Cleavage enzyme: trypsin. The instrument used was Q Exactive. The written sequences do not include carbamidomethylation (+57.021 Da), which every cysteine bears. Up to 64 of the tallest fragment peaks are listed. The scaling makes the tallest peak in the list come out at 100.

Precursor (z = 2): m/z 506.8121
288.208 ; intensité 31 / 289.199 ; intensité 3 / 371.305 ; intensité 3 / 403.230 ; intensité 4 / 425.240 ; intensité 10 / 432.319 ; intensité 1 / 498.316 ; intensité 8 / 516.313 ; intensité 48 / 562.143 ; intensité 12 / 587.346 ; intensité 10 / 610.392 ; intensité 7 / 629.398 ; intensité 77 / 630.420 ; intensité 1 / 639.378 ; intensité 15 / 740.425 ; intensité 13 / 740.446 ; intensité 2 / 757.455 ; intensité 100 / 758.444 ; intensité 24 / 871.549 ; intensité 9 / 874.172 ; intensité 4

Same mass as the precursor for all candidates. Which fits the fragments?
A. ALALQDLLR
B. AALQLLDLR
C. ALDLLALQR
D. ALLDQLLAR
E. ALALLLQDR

Candidate B. Matching the b and y ions to the spectrum gives 3 for A, 5 for B, 0 for C, 0 for D and 1 for E.

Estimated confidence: 0.99
Identified fragments: 403.230: y3; 516.313: y4; 610.392: b6; 629.398: y5; 740.425: y6-NH3; 757.455: y6